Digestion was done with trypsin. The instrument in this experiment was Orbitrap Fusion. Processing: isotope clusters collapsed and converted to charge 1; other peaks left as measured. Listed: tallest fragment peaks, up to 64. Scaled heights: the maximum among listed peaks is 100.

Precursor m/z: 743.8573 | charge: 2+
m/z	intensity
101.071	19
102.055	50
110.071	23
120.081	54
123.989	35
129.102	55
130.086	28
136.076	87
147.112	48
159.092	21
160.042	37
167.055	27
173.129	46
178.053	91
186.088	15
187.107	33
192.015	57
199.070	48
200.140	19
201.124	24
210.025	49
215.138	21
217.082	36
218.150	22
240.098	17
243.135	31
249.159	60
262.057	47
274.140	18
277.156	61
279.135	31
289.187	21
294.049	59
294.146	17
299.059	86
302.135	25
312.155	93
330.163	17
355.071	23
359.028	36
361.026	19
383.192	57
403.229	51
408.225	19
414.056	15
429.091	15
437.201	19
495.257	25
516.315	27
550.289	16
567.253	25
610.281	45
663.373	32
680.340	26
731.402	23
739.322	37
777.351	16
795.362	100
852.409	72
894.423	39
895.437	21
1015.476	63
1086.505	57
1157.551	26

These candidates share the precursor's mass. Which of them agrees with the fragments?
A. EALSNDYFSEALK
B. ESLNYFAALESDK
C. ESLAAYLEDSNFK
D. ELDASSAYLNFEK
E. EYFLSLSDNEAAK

Candidate C: ESLAAYLEDSNFK. Matching b and y ions: 2 for A, 4 for B, 11 for C, 2 for D and 3 for E.

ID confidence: 0.99
Peak annotations: 312.155 is b3-H2O; 136.076 is immonium Y; 852.409 is y7; 1015.476 is y8; 277.156 is y2-NH3; 383.192 is b4-H2O; 1086.505 is y9; 129.102 is y1-H2O; 120.081 is immonium F; 102.055 is a1; 199.070 is b2-H2O; 147.112 is y1; 610.281 is y5; 739.322 is y6; 217.082 is b2; 130.086 is y1-NH3; 1157.551 is y10; 495.257 is y4; 408.225 is y3; 330.163 is b3